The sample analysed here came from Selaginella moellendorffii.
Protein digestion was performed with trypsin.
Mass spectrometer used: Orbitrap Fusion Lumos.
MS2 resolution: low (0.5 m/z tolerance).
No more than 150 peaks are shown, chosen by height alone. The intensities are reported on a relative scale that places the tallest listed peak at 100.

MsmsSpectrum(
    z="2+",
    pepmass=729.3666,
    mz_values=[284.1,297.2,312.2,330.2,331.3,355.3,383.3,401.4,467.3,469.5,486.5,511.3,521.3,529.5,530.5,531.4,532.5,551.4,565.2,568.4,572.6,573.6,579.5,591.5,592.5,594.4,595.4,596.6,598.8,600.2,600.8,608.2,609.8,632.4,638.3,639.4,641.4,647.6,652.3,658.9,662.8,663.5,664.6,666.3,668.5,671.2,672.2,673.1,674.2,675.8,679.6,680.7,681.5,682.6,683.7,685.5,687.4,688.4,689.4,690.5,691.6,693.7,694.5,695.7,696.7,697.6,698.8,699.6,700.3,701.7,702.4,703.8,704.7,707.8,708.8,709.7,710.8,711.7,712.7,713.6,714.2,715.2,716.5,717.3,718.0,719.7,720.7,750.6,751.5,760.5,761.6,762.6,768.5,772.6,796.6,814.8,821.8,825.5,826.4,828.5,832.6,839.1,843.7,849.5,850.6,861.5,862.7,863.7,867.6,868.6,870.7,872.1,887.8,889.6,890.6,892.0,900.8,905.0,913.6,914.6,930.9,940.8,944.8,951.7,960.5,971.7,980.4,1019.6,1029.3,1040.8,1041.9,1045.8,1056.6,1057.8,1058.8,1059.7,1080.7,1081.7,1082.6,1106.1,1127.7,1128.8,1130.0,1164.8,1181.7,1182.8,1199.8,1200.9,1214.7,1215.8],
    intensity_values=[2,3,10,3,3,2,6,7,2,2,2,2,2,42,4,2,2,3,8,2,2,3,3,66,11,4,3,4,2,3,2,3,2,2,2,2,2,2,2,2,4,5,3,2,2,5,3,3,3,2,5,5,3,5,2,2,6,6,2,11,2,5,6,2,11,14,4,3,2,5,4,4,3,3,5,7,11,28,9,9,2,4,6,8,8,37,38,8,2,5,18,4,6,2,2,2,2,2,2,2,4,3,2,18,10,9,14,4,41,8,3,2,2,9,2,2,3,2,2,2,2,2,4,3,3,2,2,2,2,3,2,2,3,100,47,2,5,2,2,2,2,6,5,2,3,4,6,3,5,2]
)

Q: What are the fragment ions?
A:
- y5, 591.5
- y6, 690.5
- y7, 761.6
- y8, 889.6
- y10, 1057.8
- y10++, 529.5
- y11, 1128.8
- y12, 1199.8
- b3, 330.2
- b4, 401.4
- b7, 697.6
- b8, 768.5
- b9, 867.6
- b11, 1127.7
- b12, 1214.7
- b3-H2O, 312.2
- b4-H2O, 383.3
- b6-H2O, 551.4
- b8-H2O, 750.6
- b9-H2O, 849.5
- parent-H2O++, 720.7
- y5 isotope, 592.5
- y6 isotope, 691.6
- y7 isotope, 762.6
- b9-H2O isotope, 850.6
- b9 isotope, 868.6
- y8 isotope, 890.6
- y10 isotope, 1058.8
- y12 isotope, 1200.9
- b12 isotope, 1215.8

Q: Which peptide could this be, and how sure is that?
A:
1) EEAAPAQAVPYSPK (0.99)

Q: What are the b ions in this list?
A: b3, b4, b7, b8, b9, b11 and b12.

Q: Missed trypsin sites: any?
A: No, none.

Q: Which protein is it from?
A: EF-hand domain-containing protein (SELMODRAFT_271550, D8SG62), residues 59 to 72 (other genes whose proteins hold it: 1).